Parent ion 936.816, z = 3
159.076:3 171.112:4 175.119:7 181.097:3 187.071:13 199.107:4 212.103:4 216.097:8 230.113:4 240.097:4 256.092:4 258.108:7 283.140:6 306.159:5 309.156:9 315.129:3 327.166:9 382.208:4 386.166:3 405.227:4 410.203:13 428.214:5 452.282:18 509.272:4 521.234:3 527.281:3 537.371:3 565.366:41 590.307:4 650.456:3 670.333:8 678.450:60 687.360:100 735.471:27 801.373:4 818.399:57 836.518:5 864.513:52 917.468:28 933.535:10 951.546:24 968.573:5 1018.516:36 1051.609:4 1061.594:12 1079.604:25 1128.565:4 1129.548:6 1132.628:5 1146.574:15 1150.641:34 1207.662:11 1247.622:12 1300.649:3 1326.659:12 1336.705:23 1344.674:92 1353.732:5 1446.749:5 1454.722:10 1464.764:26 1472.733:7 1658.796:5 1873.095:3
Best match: [TMTpro]-FIIGESQAGEQPTQTVMPGQVMR (99%)
PTMs: a TMTpro tag on the N-terminus | Intensity explained: 96% | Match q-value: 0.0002 | Source protein: Gephyrin (Gphn, Q03555) | Order not shown by the fragments: G19-Q20
Fragment annotation: 159.076: GE-CO internal, 171.112: IG internal, 175.119: y1, 181.097: PT-H2O internal, 187.071: GE internal, 199.107: PT internal, 212.103: TQ-H2O internal, 216.097: SQ internal, 230.113: TQ internal, 240.097: EQ-H2O internal, 258.108: EQ internal, 283.140: PGQ internal, 306.159: y2, 309.156: QPT-H2O internal, 315.129: GEQ internal, 327.166: QPT internal, 382.208: PGQV internal, 386.166: QAGE internal, 405.227: y3, 428.214: PTQT internal, 452.282: b1, 527.281: PTQTV internal, 537.371: a2, 565.366: b2, 590.307: y5, 650.456: a3, 670.333: y6-NH3, 678.450: b3, 687.360: y6, 735.471: b4, 801.373: y7-NH3, 818.399: y7, 836.518: a5, 864.513: b5, 917.468: y8, 933.535: b6-H2O, 951.546: b6, 1018.516: y9, 1051.609: a7, 1061.594: b7-H2O, 1079.604: b7, 1128.565: y10-H2O, 1129.548: y10-NH3, 1132.628: b8-H2O, 1146.574: y10, 1150.641: b8, 1207.662: b9, 1247.622: y11, 1326.659: y12-H2O, 1336.705: b10, 1344.674: y12, 1446.749: b11-H2O, 1454.722: y13-H2O, 1464.764: b11, 1472.733: y13, 1658.796: y15

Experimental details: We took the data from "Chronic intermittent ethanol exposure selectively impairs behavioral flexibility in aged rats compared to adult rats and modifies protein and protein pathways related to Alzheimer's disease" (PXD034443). Sample organism: Rattus norvegicus. The protease used was trypsin. The measurements were made on Q Exactive HF.